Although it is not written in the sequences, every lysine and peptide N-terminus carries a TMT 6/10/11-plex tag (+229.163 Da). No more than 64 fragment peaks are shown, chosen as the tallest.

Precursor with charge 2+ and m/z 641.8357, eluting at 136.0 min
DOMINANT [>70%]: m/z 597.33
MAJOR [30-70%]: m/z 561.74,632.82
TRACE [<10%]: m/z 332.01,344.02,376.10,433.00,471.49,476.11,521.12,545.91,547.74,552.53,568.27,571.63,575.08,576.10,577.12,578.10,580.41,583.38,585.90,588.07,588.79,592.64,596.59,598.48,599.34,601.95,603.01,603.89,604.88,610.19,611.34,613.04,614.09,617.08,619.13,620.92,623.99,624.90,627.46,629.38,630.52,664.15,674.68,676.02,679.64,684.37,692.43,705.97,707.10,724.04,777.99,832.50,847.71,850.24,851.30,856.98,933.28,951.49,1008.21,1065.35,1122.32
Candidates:
- VFTSWTGGGAA [0.99]
PTMs: only the fixed ones | Chemical formula: C56[13C]4H88N13[15N]O17 | Monoisotopic mass: 1281.6556 Da | Bonds covered: 5 of 10 | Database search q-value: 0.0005 | Protein match: Protease 1 (P15636) | Location: 435-445 | Protein's organism: Achromobacter lyticus | Neutral mass: 1281.657 Da | Order not fixed by the main ion series: V1-F2, G7-A11
What each peak is: 332.01 = y(5), 433.00 = y(6), 619.13 = y(7), 476.11 = b(2), 577.12 = b(3), 664.15 = b(4), 850.24 = b(5), 632.82 = precursor-H2O(2+), 851.30 = b(5) iso1

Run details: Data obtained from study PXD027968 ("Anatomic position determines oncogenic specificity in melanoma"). The sample is from Homo sapiens. Sample details: strain: WM3918; material: melanoma cells; genotype: CRKL overexpression; extract: anti-V5 immunoprecipitation; multiplexed groups: V5-tagged CRKL bait (6 replicates) and untagged CRKL control (5 replicates). Digestion of the proteins employed trypsin. How were the spectra acquired? On Orbitrap Fusion Lumos, using CID. Fragment masses are of low resolution, good to about 0.5 m/z.